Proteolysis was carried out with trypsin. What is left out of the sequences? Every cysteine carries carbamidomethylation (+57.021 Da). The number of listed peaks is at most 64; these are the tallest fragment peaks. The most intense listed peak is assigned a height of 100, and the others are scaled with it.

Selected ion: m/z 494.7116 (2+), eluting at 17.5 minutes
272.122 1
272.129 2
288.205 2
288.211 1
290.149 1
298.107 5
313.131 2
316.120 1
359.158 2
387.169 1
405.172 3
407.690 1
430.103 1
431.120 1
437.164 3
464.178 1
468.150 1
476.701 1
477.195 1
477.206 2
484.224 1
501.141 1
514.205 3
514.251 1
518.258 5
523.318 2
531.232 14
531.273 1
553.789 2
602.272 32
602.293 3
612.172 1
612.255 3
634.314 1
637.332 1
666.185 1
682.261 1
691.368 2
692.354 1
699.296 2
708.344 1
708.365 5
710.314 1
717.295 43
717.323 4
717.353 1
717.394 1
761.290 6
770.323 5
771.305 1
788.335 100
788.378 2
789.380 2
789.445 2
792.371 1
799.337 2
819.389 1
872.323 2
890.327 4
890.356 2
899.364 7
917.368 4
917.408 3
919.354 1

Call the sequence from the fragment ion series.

Precursor at m/z 494.7116 and 2+, hence neutral mass 987.409 Da.

From the C-terminus, the y series, with water plus one proton (19.018) as its origin:
y2 288.205: +269.187 = a gap, perhaps L/I + R
y3 531.232: +243.027 = Y(+79.97)
y4 602.272: +71.040 = A
y5 717.295: +115.023 = D
y6 788.335: +71.040 = A
y7 917.368: +129.033 = E
From the final y ion to the whole peptide (MH+): 71.05 = A

These singly charged ions give only part of the sequence: AEADAY(ph)[269.187].

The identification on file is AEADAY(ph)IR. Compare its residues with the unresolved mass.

269.187 Da is IR, whose residues add up to 269.185.
The peptide's calculated mass is 987.406 Da.

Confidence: confident, 99%
Peak labels:
788.335 → y6
717.295 → y5
602.272 → y4
531.232 → y3
899.364 → y7-H2O
770.323 → y6-H2O
917.368 → y7
514.205 → y3-NH3
699.296 → y5-H2O
288.205 → y2
359.158 → y5^2
501.141 → int ADAY(ph)
272.122 → b3
771.305 → y6-NH3
430.103 → int DAY(ph)